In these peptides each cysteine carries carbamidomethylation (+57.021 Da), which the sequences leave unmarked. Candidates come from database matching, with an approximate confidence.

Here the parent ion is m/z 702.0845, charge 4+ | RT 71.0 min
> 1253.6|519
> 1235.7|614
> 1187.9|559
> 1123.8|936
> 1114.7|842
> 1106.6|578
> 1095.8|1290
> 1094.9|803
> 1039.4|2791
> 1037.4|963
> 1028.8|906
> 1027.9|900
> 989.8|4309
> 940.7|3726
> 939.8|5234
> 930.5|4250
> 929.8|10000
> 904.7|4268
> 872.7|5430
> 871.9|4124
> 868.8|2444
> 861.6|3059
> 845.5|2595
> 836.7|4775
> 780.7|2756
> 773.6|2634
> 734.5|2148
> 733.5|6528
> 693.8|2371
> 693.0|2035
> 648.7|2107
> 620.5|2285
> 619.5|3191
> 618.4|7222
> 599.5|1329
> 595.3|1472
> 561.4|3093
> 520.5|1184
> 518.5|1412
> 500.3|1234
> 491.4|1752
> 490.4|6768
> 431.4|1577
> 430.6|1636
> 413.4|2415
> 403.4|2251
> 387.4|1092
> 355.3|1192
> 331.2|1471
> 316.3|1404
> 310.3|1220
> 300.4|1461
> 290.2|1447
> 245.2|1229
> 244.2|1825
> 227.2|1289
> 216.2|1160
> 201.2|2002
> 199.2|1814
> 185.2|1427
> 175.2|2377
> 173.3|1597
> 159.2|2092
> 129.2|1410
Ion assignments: 159.2 -> Imm-W | 175.2 -> y(1) | 290.2 -> y(2) | 310.3 -> b(3) | 387.4 -> b(8)^2 | 403.4 -> y(3) | 490.4 -> y(4) | 491.4 -> y(4) M+1 | 518.5 -> b(5) | 520.5 -> b(14)^3 | 561.4 -> y(5) | 618.4 -> y(6) | 619.5 -> y(6) M+1 | 733.5 -> y(7) | 734.5 -> y(7) M+1 | 773.6 -> b(8) | 836.7 -> b(15)^2 | 861.6 -> y(8) | 871.9 -> b(16)^2 | 929.8 -> b(17)^2 | 1037.4 -> b(19)^2 | 1094.9 -> b(20)^2 | 1106.6 -> b(10) | 1235.7 -> b(11)
Sequence: (+26.02)-IGIAHSPAWFEAHDLADSQDGASIDR, fairly confident
PTMs: an acetaldehyde adduct on the N-terminus | Precursor error: -2.3 ppm | Neutral mass: 2804.309 Da | Residues whose order the peaks leave open: I1-I3, A4-H5, S6-A8, W9-F10, A12-D14

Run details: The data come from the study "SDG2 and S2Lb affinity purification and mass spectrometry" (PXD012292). Source species: Arabidopsis thaliana. Sample conditions: material: seedlings; time: 10 days old. Enzyme used for proteolysis: trypsin. Measurements were performed with Orbitrap Fusion as the instrument. MS2 resolution: low (0.5 m/z tolerance).